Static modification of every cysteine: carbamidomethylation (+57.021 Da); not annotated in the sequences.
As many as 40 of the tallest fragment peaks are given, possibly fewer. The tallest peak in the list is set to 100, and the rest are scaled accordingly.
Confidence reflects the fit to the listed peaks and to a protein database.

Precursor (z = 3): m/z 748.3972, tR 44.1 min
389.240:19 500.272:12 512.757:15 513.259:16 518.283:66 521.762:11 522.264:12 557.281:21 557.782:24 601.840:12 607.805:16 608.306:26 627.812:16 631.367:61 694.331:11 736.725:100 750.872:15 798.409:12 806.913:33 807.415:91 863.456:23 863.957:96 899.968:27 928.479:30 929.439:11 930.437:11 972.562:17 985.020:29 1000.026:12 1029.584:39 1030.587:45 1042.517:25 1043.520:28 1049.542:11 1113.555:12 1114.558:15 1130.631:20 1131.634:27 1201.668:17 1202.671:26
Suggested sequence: QVTVNNGDTIATGDLLIEIEK [90%]
PTMs: none
Molecular formula: C96H163N25O36
Monoisotopic mass: 2242.1693 Da
Mass error: +0.2 ppm
Matched intensity: 40%
Backbone bonds with an ion: 8 of 20
Protein: Pyruvate carboxylase (pycA, A0A0H3JRU9)
Residues: 1127-1147
What each peak is: y3+ at 389.240; y4-H2O+ at 500.272; y4+ at 518.283; y5+ at 631.367; b9+ at 929.439; b9+ isotope at 930.437; y8+ at 972.562; y19-NH3++ at 1000.026; y9+ at 1029.584; y9+ isotope at 1030.587; b10+ at 1042.517; b10+ isotope at 1043.520; y20-NH3++ at 1049.542; b11+ at 1113.555; b11+ isotope at 1114.558; y10+ at 1130.631; y10+ isotope at 1131.634; y11+ at 1201.668

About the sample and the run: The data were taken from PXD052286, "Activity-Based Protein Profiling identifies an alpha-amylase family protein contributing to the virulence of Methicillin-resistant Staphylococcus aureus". The specimen is from Staphylococcus aureus. Sample details: strain: USA300 JE2; material: cells; medium: tryptic soy agar with 100 mM MgCl2; time: 24 h growth; extract: streptavidin enrichment of probe-labelled proteins. Proteolysis: trypsin. The instrument was LTQ Orbitrap, and the fragmentation method was CID.